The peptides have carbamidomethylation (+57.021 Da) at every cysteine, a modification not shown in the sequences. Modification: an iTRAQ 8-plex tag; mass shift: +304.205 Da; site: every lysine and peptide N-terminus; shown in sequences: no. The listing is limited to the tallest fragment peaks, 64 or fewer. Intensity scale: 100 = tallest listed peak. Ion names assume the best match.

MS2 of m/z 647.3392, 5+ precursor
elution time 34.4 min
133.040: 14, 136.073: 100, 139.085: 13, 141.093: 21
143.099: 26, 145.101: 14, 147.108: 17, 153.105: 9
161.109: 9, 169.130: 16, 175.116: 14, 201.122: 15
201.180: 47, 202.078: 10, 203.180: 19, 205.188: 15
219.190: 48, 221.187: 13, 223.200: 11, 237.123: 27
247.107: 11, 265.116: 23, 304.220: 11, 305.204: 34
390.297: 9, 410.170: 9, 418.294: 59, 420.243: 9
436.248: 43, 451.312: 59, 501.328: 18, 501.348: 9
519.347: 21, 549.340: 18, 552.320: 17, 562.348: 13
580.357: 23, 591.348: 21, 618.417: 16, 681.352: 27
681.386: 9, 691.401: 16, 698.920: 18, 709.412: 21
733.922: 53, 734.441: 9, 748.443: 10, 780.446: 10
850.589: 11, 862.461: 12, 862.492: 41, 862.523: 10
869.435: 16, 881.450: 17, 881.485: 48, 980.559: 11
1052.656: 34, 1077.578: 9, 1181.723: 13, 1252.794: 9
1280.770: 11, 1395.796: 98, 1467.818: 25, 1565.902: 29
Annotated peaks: 136.073 Imm-Y, 390.297 a1, 418.294 b1, 451.312 y1, 562.348 y2-H2O, 580.357 y2, 591.348 b5++, 691.401 y3-H2O, 709.412 y3, 733.922 b8++, 850.589 b2, 869.435 y4, 1052.656 b4, 1280.770 b6, 1395.796 b7, 1565.902 b9
Plausible peptides: {"LKSDEVDAVYTYASNVCEEK": "99%"}
Precursor mass error: -4.4 ppm; Protein: MD-2-related lipid-recognition domain-containing protein (Ahy_A07g031627, A0A445C4H6); Taxon: Arachis hypogaea; Neutral mass: 3231.660 Da

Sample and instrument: The sample analysed here came from Arachis hypogaea. Sample details: run type: fraction series; material: shell; extract: high-pH reversed-phase peptide fraction; itraq channels: mixed treatment conditions. Protein cleavage by trypsin. Spectra from TripleTOF 5600.